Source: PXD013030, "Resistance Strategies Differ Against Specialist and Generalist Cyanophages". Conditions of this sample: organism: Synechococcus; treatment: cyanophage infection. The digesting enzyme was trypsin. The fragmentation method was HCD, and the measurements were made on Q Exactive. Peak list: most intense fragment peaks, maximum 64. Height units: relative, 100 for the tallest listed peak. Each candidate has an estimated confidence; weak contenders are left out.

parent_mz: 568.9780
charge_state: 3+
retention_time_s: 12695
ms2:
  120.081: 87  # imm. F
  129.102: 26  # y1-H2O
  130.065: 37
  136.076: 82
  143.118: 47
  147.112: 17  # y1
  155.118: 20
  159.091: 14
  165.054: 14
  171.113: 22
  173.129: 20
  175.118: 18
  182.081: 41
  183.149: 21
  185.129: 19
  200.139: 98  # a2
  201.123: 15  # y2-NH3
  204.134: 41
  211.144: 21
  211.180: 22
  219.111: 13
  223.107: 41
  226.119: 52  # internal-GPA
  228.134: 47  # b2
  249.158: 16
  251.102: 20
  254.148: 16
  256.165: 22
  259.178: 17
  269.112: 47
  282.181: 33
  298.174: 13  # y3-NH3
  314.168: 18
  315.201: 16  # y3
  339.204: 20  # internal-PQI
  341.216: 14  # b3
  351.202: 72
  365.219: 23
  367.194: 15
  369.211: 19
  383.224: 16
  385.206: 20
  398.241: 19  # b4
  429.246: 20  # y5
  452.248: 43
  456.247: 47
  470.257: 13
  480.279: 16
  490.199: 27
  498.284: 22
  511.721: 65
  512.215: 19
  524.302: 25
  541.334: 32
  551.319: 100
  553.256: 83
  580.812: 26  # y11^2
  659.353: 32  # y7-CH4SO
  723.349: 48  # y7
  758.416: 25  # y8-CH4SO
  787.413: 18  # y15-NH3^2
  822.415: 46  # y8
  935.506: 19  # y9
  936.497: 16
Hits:
  [Carbamidomethyl]-GILGFPQIVFM[Oxidation]GGPAK: medium, 70%
Precursor neutral mass: 1703.912 Da